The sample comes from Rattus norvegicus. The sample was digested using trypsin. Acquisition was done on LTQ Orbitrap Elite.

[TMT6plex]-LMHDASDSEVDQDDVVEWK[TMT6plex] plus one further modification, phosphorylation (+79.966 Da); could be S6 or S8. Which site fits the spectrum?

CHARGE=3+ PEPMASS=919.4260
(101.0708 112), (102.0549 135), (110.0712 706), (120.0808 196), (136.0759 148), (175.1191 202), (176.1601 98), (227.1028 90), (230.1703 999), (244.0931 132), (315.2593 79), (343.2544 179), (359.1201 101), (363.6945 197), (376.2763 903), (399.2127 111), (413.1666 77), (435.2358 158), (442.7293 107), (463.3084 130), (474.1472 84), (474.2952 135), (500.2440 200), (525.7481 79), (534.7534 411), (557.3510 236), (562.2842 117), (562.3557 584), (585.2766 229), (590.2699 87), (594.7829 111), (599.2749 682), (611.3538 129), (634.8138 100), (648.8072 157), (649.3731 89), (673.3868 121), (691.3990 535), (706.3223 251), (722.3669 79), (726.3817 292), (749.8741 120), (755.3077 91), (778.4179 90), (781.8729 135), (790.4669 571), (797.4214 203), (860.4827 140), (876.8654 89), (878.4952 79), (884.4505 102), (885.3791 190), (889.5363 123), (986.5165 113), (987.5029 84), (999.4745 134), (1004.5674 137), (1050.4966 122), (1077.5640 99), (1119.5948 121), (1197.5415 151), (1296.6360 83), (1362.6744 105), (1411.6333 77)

It is S8, and not S6, that fits b6++ at 442.7293, b7++ at 500.2440 and b7 at 999.4745. The site turns out to be S8: [TMT6plex]-LMHDASDS[Phospho]EVDQDDVVEWK[TMT6plex].

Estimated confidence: 0.99
Peak identities: immonium Q 101.0708, immonium E 102.0549, immonium H 110.0712, intact tag 230.1703, internal DQ 244.0931, a1 315.2593, b1 343.2544, internal DQD 359.1201, b4++ 363.6945, y1 376.2763, b5++ 399.2127, b6++ 442.7293, internal DQDD 474.1472, b2 474.2952, b7++ 500.2440, b8-H3PO4++ 534.7534, y2 562.3557, b9-H3PO4++ 599.2749, b3 611.3538, b10-H3PO4++ 648.8072, y3-H2O 673.3868, y3 691.3990, b11-H3PO4++ 706.3223, y10-H2O++ 722.3669, b4 726.3817, b11++ 755.3077, y4 790.4669, b5 797.4214, b6 884.4505, b14-H3PO4++ 885.3791, y5 889.5363, b7 999.4745, y6 1004.5674, y7 1119.5948, b9-H3PO4 1197.5415, y9 1362.6744, b11-H3PO4 1411.6333